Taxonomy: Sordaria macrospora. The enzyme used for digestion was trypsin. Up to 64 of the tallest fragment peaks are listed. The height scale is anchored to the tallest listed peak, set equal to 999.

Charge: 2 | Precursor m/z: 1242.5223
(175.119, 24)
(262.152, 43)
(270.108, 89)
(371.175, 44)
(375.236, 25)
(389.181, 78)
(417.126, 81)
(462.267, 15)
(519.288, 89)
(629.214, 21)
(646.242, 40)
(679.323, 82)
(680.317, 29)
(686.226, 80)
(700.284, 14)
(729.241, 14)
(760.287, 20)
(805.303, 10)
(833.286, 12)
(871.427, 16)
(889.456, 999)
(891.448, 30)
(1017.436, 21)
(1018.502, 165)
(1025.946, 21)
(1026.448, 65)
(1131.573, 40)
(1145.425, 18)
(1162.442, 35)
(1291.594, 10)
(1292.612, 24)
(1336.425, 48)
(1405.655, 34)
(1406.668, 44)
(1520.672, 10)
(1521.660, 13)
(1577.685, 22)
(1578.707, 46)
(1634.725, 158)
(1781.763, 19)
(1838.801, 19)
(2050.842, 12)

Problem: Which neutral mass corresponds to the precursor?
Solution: Taking the proton mass 1.00728 off the m/z and then multiplying by 2 gives 2483.030 Da.

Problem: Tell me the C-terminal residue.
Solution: R = arginine.

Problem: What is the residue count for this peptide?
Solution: It has 22 residues.

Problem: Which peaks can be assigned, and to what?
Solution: [(889.456, "y8+"), (1018.502, "y9+"), (1634.725, "y15+"), (270.108, "int PDG"), (519.288, "y5+"), (679.323, "y6+"), (1336.425, "b12-NH3+"), (371.175, "int IC[+57.0215]P"), (1406.668, "y12+ isotope"), (262.152, "y2+"), (1131.573, "y10+"), (646.242, "b5+"), (1405.655, "y12+"), (375.236, "y3+"), (175.119, "y1+"), (1577.685, "y14+"), (1017.436, "y19-NH3++"), (1025.946, "y19++"), (1781.763, "y16+"), (1838.801, "y17+"), (462.267, "y4+"), (1291.594, "y11+"), (1520.672, "y13+")]

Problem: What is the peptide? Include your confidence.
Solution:
- C[+57.0215]IC[+57.0215]PDGFGGDNC[+57.0215]LEPLC[+57.0215]GSLSR (0.99)